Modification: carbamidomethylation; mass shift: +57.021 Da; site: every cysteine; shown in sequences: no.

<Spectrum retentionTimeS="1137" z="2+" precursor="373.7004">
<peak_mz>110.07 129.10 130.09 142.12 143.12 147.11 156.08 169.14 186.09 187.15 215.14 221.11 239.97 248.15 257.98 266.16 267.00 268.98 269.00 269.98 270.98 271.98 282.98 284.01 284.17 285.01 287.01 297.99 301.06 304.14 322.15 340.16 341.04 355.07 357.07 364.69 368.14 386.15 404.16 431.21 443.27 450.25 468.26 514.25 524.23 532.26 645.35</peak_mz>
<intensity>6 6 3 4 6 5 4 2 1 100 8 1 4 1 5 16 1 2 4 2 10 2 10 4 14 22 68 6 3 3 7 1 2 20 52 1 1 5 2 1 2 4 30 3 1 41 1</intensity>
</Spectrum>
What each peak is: {"147.11": "y1 +K", "284.17": "y2 +H", "431.21": "y3 +M[+15.9949]", "532.26": "y4 +T", "645.35": "y5 +I", "215.14": "b2 +TI", "129.10": "y1-H2O", "130.09": "y1-NH3", "266.16": "y2-H2O", "468.26": "y4-CH4SO", "514.25": "y4-H2O", "187.15": "a2", "364.69": "precursor-H2O 2+", "368.14": "int. TM[+15.9949]H-H2O", "386.15": "int. TM[+15.9949]H", "110.07": "H immonium"}
Hits:
#1 TITM[+15.9949]HK (high)
Molecular formula: C31H55N9O10S | Calculated monoisotopic mass: 745.3793 Da | Precursor error: +9.3 ppm | Stretches of unproven order: none

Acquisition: Sample from Homo sapiens. Proteins were cut into peptides with trypsin. Acquired with HCD fragmentation.